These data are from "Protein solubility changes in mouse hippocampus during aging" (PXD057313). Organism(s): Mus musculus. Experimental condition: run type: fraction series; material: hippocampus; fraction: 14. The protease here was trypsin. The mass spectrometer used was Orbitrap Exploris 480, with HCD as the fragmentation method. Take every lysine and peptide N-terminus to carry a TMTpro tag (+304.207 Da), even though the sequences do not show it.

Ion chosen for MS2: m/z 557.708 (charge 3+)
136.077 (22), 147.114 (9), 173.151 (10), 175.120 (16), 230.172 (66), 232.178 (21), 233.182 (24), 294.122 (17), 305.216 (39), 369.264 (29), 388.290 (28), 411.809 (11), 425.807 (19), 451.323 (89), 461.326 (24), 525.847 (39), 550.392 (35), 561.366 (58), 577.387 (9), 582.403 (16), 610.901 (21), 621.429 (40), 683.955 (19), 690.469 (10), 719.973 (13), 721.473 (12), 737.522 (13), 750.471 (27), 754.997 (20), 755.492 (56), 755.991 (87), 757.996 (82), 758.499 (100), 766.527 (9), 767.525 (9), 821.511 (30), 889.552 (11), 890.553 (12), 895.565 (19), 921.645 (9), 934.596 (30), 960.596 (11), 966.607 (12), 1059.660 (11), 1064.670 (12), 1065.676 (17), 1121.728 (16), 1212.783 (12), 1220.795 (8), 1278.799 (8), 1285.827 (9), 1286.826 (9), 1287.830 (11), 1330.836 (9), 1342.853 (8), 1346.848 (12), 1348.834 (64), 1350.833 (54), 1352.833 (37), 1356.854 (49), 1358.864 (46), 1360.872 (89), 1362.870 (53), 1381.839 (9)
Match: KLAEAVK
Certainty: 60%
Not ruled out: KIAEAVK (confidence 35%)
The I/L forms fit the peaks equally well.
Neutral mass: 1670.102 Da
Explained peaks (top candidate): 305.216 tag ion, 369.264 b1^2+, 425.807 b2^2+, 451.323 y1, 461.326 b3^2+, 525.847 b4^2+, 550.392 y2, 561.366 b5^2+, 610.901 b6^2+, 621.429 y3, 737.522 b1, 750.471 y4, 821.511 y5, 921.645 b3, 934.596 y6, 1121.728 b5, 1220.795 b6